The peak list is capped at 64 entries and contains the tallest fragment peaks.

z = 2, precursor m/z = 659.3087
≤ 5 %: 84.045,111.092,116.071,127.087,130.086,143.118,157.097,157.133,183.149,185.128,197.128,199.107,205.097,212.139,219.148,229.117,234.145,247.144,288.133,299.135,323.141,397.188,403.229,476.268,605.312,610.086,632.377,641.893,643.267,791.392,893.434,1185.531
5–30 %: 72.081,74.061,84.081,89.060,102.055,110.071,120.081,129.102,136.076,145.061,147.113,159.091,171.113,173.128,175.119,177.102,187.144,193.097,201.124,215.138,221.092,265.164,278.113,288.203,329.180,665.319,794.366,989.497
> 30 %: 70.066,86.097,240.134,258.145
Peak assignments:
175.119	y1
288.203	y2
403.229	y3
665.319	y5
794.366	y6
893.434	y7
221.092	b2
278.113	b3
193.097	a2
177.102	int(GF-CO)
201.124	int(VE-CO)
205.097	int(GF)
219.148	int(FV-CO)
229.117	int(VE)
247.144	int(FV)
72.081	imm V
84.045	imm E-H2O
86.097	imm L/I
102.055	imm E
120.081	imm F
136.076	imm Y
Peptide matches:
- GYGFVEFDDLR (90%)
Modifications: none
Mass error: -0.7 ppm
Bonds covered: 8 of 10
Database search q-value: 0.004
Protein's organism: Homo sapiens
Neutral mass: 1316.603 Da
Order not shown by the fragments: G1-Y2, F7-D8

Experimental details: The sample was taken from Homo sapiens. Sample details: strain: SH-SY5Y; material: cell lysate tryptic digest (pooled, untreated cells); treatment: tyrosinase conversion; dose: tyrosinase:peptide 1:1. Protein digestion was performed with trypsin. These spectra were measured on Q Exactive.